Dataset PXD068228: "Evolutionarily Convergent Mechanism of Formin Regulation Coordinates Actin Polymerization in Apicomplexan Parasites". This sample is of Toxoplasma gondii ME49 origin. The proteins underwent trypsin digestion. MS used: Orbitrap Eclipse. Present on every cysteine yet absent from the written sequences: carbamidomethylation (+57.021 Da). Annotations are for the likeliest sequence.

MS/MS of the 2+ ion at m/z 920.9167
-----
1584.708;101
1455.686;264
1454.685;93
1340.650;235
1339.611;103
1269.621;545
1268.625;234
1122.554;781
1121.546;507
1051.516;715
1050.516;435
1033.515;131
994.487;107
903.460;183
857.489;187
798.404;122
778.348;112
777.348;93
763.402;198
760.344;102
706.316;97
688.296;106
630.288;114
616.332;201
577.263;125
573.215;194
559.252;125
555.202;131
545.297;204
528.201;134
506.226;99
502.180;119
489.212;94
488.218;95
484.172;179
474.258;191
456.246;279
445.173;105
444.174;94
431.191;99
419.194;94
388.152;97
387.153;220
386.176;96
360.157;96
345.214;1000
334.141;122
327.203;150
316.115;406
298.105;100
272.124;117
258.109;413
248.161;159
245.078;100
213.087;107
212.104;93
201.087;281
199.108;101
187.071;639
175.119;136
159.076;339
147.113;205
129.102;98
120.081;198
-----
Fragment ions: {"y1": 147.113, "y2": 248.161, "y3": 345.214, "y4": 474.258, "y5": 545.297, "y6": 616.332, "y7": 763.402, "y10": 1050.516, "y11": 1121.546, "y12": 1268.625, "y14": 1454.685, "b2": 187.071, "b3": 258.109, "b4": 387.153, "b5": 502.180, "b6": 573.215, "y1-H2O": 129.102, "y3-H2O": 327.203, "y4-H2O": 456.246, "b5-H2O": 484.172, "b6-H2O": 555.202, "a2": 159.076, "internal-PT": 199.108, "internal-AE": 201.087, "internal-ED": 245.078, "internal-AAE": 272.124, "internal-AED-H2O": 298.105, "internal-AED": 316.115, "internal-DAF": 334.141, "internal-EFAA": 419.194, "immonium F": 120.081}
Suggested sequence: DAAEDAFAGTEFAAEPTK, 99%
Elemental formula: C80H117N19O31; Precursor mass error: +1.4 ppm; Share of listed intensity explained: 58%; Bond coverage: 14 of 17; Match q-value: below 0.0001; Observed mass: 1839.819 Da; Order not fixed by the main ion series: D1-A2, G9-E11